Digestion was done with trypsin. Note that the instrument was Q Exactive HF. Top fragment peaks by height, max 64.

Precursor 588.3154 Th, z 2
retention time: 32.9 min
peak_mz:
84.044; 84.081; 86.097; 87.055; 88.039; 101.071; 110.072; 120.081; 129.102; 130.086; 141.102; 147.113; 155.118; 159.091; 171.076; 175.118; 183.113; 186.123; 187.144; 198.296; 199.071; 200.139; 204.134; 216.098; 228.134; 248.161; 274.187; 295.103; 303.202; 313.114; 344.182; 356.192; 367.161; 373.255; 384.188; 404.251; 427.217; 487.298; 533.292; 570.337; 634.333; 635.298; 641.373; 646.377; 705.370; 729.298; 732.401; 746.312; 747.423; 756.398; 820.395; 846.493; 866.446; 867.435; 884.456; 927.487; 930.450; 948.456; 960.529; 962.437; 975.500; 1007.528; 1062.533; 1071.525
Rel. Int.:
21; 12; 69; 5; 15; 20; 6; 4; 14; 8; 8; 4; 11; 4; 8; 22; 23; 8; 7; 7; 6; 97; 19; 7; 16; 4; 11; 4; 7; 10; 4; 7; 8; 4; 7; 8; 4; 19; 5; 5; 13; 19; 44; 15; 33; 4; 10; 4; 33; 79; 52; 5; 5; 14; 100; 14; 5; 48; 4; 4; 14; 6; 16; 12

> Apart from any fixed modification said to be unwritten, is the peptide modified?
No, none to report.

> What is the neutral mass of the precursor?
Multiplying (m/z − 1.00728) by 2 gives a neutral mass of 1174.616 Da.

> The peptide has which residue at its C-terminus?
Lysine, K.

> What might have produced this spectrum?
QSNVTLETVGK, firm, 99%

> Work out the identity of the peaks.
147.113 [y(1)], 204.134 [y(2)], 303.202 [y(3)], 404.251 [y(4)], 533.292 [y(5)], 646.377 [y(6)], 747.423 [y(7)], 846.493 [y(8)], 960.529 [y(9)], 216.098 [b(2)], 129.102 [y(1)-H2O], 130.086 [y(1)-NH3], 186.123 [y(2)-H2O], 199.071 [b(2)-NH3], 313.114 [b(3)-NH3], 101.071 [a(1)], 344.182 [int(TLE)], 84.044 [imm. E-H2O], 84.081 [imm. K-NH3], 86.097 [imm. L/I], 87.055 [imm. N]